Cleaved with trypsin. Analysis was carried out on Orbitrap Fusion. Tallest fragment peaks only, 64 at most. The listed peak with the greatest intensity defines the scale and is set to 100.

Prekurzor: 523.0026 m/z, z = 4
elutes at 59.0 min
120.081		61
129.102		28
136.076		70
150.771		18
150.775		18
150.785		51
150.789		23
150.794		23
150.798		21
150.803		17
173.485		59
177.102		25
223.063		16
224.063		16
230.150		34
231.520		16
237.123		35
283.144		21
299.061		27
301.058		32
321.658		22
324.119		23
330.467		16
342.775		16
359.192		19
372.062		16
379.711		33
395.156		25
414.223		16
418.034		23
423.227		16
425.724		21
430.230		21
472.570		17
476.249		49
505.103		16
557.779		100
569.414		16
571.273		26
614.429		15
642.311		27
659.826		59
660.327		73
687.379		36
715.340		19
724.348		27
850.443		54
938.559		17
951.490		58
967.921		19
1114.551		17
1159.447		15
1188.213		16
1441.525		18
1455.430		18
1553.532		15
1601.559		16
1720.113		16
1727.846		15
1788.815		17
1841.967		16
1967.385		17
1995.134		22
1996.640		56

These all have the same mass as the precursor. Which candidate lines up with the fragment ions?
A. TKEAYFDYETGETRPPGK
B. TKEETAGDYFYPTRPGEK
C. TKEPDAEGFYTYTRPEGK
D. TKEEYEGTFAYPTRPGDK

C, that is, TKEPDAEGFYTYTRPEGK. Tally of matched b and y ions: 4 for A, 6 for B, 15 for C and 2 for D.

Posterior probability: 99%
What each peak is:
120.081 imm(F)
129.102 y1-H2O
136.076 imm(Y)
230.150 b2
321.658 b6++
359.192 b3
425.724 y7++
430.230 y4
476.249 y8++
557.779 y9++
571.273 b5
642.311 b6
659.826 y11++
660.327 y11++ isotope
687.379 y6
715.340 y12-H2O++
724.348 y12++
850.443 y7
951.490 y8
1114.551 y9